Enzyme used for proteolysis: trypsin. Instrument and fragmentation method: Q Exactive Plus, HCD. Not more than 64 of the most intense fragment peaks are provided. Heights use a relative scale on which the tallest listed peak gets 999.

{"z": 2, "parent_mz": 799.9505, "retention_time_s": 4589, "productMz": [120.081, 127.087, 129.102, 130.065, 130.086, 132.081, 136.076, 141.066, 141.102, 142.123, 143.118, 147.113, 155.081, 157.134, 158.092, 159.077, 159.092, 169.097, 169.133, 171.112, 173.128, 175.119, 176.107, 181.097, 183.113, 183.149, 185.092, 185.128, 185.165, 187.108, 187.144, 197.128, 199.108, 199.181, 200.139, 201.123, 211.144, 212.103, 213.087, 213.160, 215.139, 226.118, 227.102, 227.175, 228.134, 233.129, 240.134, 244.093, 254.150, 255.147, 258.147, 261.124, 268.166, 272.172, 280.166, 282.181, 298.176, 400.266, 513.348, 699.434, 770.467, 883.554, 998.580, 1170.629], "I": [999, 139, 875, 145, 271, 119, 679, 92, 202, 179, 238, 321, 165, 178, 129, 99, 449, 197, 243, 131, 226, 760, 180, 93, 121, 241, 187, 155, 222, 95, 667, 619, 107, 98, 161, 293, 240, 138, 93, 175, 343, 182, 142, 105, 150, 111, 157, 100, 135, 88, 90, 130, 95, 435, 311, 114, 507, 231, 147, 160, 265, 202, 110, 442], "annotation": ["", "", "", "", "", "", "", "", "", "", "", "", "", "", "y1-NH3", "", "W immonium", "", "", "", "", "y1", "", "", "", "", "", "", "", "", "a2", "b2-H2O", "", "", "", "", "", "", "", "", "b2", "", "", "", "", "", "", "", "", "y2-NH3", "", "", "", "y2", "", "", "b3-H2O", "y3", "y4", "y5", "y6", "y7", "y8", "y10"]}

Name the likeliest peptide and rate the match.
{"ITTIGDDIAWIKPR": "99%"}

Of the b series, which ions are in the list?
b2.